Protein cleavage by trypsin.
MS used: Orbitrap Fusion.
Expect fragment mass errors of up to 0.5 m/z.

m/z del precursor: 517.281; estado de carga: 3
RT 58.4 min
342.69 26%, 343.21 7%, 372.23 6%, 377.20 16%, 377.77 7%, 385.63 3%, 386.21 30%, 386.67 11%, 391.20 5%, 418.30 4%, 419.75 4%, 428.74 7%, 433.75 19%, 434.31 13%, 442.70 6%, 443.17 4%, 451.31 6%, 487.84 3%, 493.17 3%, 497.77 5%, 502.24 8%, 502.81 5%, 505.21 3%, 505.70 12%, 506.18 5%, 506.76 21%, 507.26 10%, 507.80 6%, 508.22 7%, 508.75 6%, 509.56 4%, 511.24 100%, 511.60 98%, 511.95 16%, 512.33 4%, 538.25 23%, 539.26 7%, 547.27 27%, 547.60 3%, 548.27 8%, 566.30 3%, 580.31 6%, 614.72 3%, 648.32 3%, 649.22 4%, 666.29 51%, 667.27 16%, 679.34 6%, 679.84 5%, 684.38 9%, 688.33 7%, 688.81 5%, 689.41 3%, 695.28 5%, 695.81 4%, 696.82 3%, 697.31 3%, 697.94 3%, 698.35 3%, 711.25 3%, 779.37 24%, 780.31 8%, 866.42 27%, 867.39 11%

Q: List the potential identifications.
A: [TMTpro]-LEHSIQFSER
Confidence: 99%

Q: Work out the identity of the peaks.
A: 342.69 [b3++]; 386.21 [b4++]; 391.20 [y3+]; 418.30 [b1+]; 433.75 [y7++ or b5-H2O++]; 442.70 [b5++]; 502.24 [y8++]; 506.76 [b6++]; 511.24 [precursor-H2O+++]; 538.25 [y4+]; 539.26 [y4+ M+1]; 547.27 [b2+]; 580.31 [b7++]; 666.29 [y5+]; 667.27 [y5+ M+1]; 684.38 [b3+]; 688.33 [b9++]; 779.37 [y6+]; 780.31 [y6+ M+1]; 866.42 [y7+]; 867.39 [y7+ M+1]

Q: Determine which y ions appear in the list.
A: y3, y4, y5, y6, y7 and y8.